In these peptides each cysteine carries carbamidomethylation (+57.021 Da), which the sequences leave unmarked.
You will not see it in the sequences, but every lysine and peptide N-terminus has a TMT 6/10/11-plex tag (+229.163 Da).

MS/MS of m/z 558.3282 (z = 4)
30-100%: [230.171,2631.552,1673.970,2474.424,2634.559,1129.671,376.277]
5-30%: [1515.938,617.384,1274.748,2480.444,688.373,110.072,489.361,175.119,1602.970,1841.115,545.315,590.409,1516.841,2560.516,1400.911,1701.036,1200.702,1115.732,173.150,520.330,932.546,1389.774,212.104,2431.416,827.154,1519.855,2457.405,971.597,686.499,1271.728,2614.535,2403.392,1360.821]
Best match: LTEDPEKQTLPGSK [90%]
Calculated mass: 2229.2825 Da
Share of listed intensity explained: 25%
Bonds covered: 5 of 13
From protein: Nicotinate phosphoribosyltransferase (NAPRT, Q6XQN6)
Location: 408-421
Organism: Homo sapiens
Precursor neutral mass: 2229.284 Da
Residues whose order the peaks leave open: L1-D4, P5-K7, Q8-L10, G12-S13
Peak annotations:
y1 376.277
y3 520.330
y4 617.384
b4 688.373
b7 1271.728
tag ion 230.171

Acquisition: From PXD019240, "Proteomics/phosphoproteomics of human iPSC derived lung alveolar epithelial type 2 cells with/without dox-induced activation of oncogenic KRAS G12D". The sample originates from Homo sapiens. Sample conditions: strain: iPSC line with NKX2-1 GFP and SFTPC tdTomato reporters; material: iPSC-derived alveolar epithelial type 2 cells; genotype: doxycycline-inducible KRAS G12D in AAVS1; extract: whole proteome; tmt mix: doxycycline vs vehicle. The peptides result from digestion with trypsin. Measurements were performed with Q Exactive HF-X as the instrument. Fragment m/z values are singly charged equivalents where a charge could be assigned, and as recorded otherwise.